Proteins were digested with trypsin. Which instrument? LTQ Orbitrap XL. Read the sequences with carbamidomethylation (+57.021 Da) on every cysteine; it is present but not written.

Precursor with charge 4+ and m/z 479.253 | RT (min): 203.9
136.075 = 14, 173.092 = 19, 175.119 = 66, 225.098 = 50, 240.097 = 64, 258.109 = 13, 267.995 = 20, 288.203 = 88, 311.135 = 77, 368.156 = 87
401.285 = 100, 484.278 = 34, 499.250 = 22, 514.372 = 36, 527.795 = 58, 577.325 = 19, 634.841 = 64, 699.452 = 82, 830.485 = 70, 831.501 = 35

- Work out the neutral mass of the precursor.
  1912.983 Da, where the mass equals 4 times (m/z − 1.00728).

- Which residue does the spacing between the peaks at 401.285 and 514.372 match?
  The residue mass of leucine or isoleucine (L/I) is 113.084, which matches the gap of 113.087.

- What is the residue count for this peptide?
  A total of 17 residues.

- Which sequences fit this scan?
  EQAGLFDVSHMGQIILR - very strong, 99%

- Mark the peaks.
  175.119 y1, 225.098 int. SH, 240.097 b2-H2O, 258.109 b2, 288.203 y2, 311.135 b3-H2O, 368.156 b4-H2O, 401.285 y3, 484.278 y8(2+), 499.250 b5, 514.372 y4, 527.795 y9(2+), 577.325 y10(2+), 634.841 y11(2+), 699.452 y6, 830.485 y7

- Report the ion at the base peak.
  The ion observed at m/z 401.285 is y3. It represents the last 3 residues (ILR), charge 1+.

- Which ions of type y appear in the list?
  y1, y2, y3, y4, y6, y7, y8, y9, y10 and y11.